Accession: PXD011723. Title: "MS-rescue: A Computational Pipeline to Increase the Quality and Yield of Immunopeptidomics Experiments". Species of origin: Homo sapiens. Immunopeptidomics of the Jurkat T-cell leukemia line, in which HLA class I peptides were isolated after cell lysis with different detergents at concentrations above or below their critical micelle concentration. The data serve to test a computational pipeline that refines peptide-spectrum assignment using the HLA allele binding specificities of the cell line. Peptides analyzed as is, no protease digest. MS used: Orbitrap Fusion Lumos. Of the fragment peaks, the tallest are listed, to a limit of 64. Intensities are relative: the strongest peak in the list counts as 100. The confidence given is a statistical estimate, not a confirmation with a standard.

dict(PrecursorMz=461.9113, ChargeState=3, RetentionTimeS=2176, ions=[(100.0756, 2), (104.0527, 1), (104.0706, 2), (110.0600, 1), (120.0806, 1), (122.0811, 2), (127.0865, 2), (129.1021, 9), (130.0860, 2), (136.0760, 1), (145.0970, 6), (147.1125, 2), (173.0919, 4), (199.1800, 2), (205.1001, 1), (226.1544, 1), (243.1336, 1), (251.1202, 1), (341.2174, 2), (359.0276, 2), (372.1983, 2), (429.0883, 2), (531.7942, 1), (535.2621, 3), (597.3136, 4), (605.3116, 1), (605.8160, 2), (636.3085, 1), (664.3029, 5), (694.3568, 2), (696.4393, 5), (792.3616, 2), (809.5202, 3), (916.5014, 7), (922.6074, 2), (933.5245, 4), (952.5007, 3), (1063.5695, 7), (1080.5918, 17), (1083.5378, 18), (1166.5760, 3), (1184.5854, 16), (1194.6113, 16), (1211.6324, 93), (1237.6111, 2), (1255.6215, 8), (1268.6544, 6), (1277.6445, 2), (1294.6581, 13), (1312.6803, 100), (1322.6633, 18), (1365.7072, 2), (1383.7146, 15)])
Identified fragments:
  147.1125 y1 +K
  933.5245 y7
  1080.5918 y8 +F
  1211.6324 y9 +M
  1312.6803 y10 +T
  173.0919 b2 +AT
  1237.6111 b10
  129.1021 y1-18
  130.0860 y1-17
  916.5014 y7-17
  1063.5695 y8-17
  531.7942 y8-18^2
  1194.6113 y9-17
  597.3136 y9-18^2
  1294.6581 y10-18
  145.0970 a2
  1383.7146 precursor
  104.0527 immonium M
  120.0806 immonium F
Assignment: ATMFPRREFTK
P(correct): 0.99
Runners-up: n/a
Elemental formula: C62H98N18O16S; Mass error: -0.6 ppm; Precursor neutral mass: 1382.712 Da; Stretches of unproven order: P5-T10